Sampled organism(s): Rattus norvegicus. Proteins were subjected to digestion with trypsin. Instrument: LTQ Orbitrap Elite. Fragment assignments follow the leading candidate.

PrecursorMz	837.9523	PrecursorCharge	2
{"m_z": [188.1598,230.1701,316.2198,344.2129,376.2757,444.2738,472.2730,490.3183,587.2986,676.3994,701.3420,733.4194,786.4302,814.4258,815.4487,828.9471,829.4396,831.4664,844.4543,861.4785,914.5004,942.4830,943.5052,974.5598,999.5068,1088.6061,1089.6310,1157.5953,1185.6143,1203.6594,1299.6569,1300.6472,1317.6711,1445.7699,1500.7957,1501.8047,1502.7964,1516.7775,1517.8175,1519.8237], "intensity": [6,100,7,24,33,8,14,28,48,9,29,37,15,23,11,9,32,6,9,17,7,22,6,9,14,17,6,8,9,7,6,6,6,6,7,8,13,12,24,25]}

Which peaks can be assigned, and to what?
230.1701  whole tag
587.2986  b3
733.4194  y4
376.2757  y1
829.4396  prec-NH3++
701.3420  b4
490.3183  y2
344.2129  b1
814.4258  b5
942.4830  b6
861.4785  y5
1088.6061  y7
786.4302  a5
472.2730  b2
999.5068  b7
676.3994  y3
844.4543  y5-NH3
1185.6143  y8-H2O
828.9471  prec-H2O++
974.5598  y6
444.2738  a2
316.2198  a1

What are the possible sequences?
[TMT6plex]-NQDNLQGWNK[TMT6plex] (secure, 99%)